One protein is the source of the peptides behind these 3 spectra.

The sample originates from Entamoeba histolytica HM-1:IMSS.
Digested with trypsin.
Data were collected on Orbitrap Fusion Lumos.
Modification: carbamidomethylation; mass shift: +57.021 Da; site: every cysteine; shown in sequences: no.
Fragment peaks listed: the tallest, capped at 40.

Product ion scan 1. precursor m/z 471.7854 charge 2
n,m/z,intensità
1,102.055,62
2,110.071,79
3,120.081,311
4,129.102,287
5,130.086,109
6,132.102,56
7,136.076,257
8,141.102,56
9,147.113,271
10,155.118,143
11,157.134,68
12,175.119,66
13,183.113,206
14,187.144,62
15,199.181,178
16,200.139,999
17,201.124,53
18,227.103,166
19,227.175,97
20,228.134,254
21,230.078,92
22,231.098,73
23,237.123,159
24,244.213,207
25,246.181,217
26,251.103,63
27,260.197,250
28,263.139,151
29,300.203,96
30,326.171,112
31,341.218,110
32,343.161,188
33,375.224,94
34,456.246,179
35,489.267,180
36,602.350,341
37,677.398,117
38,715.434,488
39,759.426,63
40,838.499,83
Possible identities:
  NLLINDIK, 99%
Fragment matches:
129.102 y1-H2O
130.086 y1-NH3
147.113 y1
199.181 int LL-CO
200.139 a2
227.175 int LL
228.134 b2
230.078 int ND
260.197 y2
341.218 b3
343.161 int IND
375.224 y3
456.246 int LIND
489.267 y4
602.350 y5
715.434 y6

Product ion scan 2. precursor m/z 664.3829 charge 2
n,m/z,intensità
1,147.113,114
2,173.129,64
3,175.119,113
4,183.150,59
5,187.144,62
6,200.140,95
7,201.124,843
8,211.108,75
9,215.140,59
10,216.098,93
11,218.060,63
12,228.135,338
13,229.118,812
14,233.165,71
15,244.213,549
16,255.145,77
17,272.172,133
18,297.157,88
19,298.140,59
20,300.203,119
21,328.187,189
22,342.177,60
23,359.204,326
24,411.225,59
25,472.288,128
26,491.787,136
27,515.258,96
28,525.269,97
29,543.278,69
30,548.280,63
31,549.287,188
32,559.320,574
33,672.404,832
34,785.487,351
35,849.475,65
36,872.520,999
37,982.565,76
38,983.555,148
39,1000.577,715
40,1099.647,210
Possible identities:
  DIVQSIISISPR, 99%
Fragment matches:
175.119 y1
200.140 int VQ-CO
201.124 a2
211.108 b2-H2O
216.098 int QS
228.135 int VQ
229.118 b2
255.145 y2-NH3
272.172 y2
328.187 b3
342.177 y3-NH3
359.204 y3
472.288 y4
491.787 y9-H2O^2
525.269 b5-H2O
543.278 b5
559.320 y5
672.404 y6
785.487 y7
872.520 y8
982.565 y9-H2O
983.555 y9-NH3
1000.577 y9
1099.647 y10

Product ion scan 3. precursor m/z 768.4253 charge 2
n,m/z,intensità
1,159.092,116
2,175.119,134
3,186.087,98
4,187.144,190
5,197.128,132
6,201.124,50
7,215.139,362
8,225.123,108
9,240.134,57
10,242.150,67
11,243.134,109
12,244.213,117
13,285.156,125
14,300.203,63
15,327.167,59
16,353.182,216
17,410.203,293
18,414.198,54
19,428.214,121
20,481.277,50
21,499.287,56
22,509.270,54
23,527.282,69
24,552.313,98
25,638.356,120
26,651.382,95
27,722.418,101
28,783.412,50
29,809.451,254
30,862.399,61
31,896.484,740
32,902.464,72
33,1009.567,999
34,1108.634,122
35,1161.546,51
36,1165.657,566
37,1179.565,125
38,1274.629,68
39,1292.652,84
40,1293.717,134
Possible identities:
  EIQGVLSSAVTYLR, 99%
Fragment matches:
175.119 y1
186.087 int QG
201.124 int LS
215.139 a2
225.123 b2-H2O
242.150 int IQ
243.134 b2
285.156 int QGV
353.182 b3-H2O
410.203 b4-H2O
428.214 b4
499.287 a5
509.270 b5-H2O
527.282 b5
552.313 y4
638.356 y12-H2O^2
651.382 y5
722.418 y6
809.451 y7
896.484 y8
1009.567 y9
1108.634 y10
1165.657 y11
1293.717 y12

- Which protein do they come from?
  E3 ubiquitin-protein ligase listerin (EHI_190430, C4M9T6).

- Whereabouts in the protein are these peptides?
  EIQGVLSSAVTYLR (374-387), DIVQSIISISPR (575-586), NLLINDIK (697-704).

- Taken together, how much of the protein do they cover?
  Coverage by residue: 34 of 1407 (2%).